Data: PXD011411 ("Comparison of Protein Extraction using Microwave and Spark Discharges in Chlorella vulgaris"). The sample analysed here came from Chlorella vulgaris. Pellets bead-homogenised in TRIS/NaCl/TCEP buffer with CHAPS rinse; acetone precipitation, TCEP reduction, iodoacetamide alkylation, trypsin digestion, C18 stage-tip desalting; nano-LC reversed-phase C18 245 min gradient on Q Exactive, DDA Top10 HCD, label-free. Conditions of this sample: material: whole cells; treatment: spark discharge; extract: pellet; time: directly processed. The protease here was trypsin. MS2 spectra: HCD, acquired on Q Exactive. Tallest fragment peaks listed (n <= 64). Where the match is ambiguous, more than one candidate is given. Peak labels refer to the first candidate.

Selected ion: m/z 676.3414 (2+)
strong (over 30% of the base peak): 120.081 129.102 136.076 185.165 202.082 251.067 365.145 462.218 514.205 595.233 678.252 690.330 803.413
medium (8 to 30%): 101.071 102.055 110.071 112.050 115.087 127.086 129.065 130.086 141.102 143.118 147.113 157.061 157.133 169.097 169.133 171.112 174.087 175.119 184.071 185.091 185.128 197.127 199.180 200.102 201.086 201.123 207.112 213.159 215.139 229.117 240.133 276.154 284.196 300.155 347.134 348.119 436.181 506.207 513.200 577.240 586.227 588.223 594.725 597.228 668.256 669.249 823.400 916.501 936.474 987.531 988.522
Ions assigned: y1+ (147.113) | y2+ (276.154) | y4+ (462.218) | y5+ (577.240) | y6+ (690.330) | y7+ (803.413) | y8+ (916.501) | y9+ (987.531) | b2+ (202.082) | b3+ (365.145) | b4+ (436.181) | y1-H2O+ (129.102) | y1-NH3+ (130.086) | b2-H2O+ (184.071) | b3-H2O+ (347.134) | b3-NH3+ (348.119) | a2+ (174.087) | immonium E (102.055) | immonium Y (136.076)
Top candidate: NSYAILIDGEEK - 99%
Modifications: none; Formula: C59H94N14O22; Theoretical neutral mass: 1350.6667 Da; Share of listed intensity explained: 35%; Backbone bonds with an ion: 9 of 11; Source protein: Calnexin (D9Q98_002350, A0A9D4TXE9); Organism: Chlorella vulgaris